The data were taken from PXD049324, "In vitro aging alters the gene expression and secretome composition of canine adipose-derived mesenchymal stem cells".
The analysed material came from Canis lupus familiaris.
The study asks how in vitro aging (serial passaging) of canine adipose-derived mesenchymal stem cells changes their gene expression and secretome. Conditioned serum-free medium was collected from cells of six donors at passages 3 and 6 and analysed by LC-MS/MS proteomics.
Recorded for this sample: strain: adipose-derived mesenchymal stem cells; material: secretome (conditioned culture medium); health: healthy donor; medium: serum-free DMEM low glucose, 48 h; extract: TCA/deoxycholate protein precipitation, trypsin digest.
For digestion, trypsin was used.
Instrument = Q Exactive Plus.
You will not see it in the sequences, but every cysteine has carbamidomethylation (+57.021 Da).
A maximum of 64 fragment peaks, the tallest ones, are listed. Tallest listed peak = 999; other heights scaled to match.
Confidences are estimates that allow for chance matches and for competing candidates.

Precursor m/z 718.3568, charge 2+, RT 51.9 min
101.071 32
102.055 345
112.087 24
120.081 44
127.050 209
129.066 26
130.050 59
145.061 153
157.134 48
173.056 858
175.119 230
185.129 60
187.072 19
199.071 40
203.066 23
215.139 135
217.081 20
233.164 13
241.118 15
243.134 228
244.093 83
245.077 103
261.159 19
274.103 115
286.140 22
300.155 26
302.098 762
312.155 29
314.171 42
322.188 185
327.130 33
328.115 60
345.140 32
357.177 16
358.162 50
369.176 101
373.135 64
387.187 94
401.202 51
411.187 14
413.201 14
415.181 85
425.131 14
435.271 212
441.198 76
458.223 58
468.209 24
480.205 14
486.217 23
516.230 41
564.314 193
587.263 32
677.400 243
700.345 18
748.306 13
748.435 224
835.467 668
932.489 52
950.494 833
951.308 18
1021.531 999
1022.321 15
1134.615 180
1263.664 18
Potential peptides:
- GDELADSALEIFR, almost certain, 99%
Modified residues: none
Chemical formula: C62H98N16O23
Residues the ladder does not order: G1-D2
Interpreted peaks: imm(E) = 102.055 | imm(R-NH3) = 112.087 | imm(F) = 120.081 | a2 = 145.061 | internal-LA-CO = 157.134 | b2 = 173.056 | y1 = 175.119 | internal-LA = 185.129 | internal-AD = 187.072 | internal-DS = 203.066 | internal-EL-CO = 215.139 | internal-DE-CO = 217.081 | internal-IF-CO = 233.164 | internal-EL = 243.134 | internal-DE = 245.077 | internal-IF = 261.159 | a3 = 274.103 | internal-LAD = 300.155 | b3 = 302.098 | internal-ELA = 314.171 | y2 = 322.188 | internal-ADSA = 345.140 | internal-DEL = 358.162 | a4 = 387.187 | internal-SALE = 401.202 | b4 = 415.181 | y3 = 435.271 | a5 = 458.223 | b5-H2O = 468.209 | b5 = 486.217 | y4 = 564.314 | y5 = 677.400 | y6 = 748.435 | y7 = 835.467 | y8-H2O = 932.489 | y8 = 950.494 | y9 = 1021.531 | y10 = 1134.615 | y11 = 1263.664